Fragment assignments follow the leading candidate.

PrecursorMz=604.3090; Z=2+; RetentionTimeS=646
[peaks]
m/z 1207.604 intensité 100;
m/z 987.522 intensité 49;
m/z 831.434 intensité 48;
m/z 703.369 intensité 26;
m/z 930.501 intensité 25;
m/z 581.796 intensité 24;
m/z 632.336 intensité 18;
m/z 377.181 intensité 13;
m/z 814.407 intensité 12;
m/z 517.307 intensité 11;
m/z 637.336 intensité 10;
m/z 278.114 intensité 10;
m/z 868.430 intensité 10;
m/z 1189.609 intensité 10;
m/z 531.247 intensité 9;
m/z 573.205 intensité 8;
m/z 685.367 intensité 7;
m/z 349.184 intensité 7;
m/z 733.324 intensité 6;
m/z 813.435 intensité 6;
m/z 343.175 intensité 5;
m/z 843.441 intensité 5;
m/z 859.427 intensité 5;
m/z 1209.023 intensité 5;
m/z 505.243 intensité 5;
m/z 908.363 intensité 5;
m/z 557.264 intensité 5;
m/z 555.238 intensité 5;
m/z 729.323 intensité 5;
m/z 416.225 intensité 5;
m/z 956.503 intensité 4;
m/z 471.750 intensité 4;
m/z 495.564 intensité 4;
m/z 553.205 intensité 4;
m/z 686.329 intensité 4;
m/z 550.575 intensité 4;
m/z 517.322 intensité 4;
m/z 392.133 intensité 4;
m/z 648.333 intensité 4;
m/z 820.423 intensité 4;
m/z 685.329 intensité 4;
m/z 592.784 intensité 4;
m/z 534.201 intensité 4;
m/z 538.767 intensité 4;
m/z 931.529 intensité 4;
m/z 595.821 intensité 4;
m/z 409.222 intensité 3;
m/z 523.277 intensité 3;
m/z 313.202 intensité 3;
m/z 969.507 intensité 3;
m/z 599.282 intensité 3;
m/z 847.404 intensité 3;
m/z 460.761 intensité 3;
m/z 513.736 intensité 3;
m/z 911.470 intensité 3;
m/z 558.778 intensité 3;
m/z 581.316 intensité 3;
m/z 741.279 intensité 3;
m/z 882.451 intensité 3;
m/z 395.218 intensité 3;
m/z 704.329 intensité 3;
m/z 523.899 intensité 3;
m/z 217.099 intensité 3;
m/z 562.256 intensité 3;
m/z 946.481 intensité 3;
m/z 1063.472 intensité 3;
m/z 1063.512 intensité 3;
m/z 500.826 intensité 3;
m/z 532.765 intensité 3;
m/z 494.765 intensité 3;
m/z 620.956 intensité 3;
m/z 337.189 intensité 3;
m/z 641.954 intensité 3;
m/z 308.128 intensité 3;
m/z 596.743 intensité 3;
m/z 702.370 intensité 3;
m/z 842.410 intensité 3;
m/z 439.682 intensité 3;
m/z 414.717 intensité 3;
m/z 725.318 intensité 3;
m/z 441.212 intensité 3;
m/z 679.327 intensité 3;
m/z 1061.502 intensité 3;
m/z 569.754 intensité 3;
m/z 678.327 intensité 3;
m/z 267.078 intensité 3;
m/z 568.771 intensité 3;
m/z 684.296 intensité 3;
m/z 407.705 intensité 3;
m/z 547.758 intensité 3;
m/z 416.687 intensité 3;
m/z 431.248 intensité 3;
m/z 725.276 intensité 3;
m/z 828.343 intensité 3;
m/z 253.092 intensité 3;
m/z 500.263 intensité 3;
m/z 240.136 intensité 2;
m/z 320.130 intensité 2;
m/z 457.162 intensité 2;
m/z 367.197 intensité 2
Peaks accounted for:
| m/z | ion |
|---|---|
| 517.31 | y(4) |
| 632.34 | y(5) +D |
| 703.37 | y(6) +A |
| 831.43 | y(7) +Q |
| 416.23 | y(7)²⁺ |
| 930.50 | y(8) +V |
| 987.52 | y(9) +G |
| 278.11 | b(2) +(cam)-YG |
| 377.18 | b(3) +V |
| 505.24 | b(4) +Q |
| 847.40 | b(7) +ADR |
| 946.48 | b(8) +V |
| 1061.50 | b(9) +D |
| 531.25 | b(9)²⁺ |
| 685.37 | y(6)-H2O |
| 813.44 | y(7)-H2O |
| 814.41 | y(7)-NH3 |
| 407.71 | y(7)-NH3²⁺ |
| 969.51 | y(9)-H2O |
| 349.18 | a(3) |
| 1207.60 | precursor |
| 343.18 | internal ADR |
Peptide call: (cam)-YGVQADRVDK (85%)
PTMs: carbamidomethylation on the N-terminus | Elemental formula: C51H82N16O18 | Calculated monoisotopic mass: 1206.5993 Da | Error: +3.4 ppm | Backbone bonds with an ion: 9 of 9 | Source protein: Src substrate cortactin (Cttn, Q60598) | Location: 162-171 | Neutral mass: 1206.603 Da | Order taken from the database: none

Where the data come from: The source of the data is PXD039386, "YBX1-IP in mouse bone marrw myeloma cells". The sample was taken from Mus musculus. Cell lysis, YBX1 immunoprecipitation, SDS-PAGE, in-gel reduction (DTT), alkylation (iodoacetamide) and trypsin digestion, peptide extraction with acetonitrile/formic acid; LC-MS/MS on Q Exactive HF. The protein sample was treated with trypsin for digestion. Acquisition details: instrument Q Exactive HF, fragmentation CID.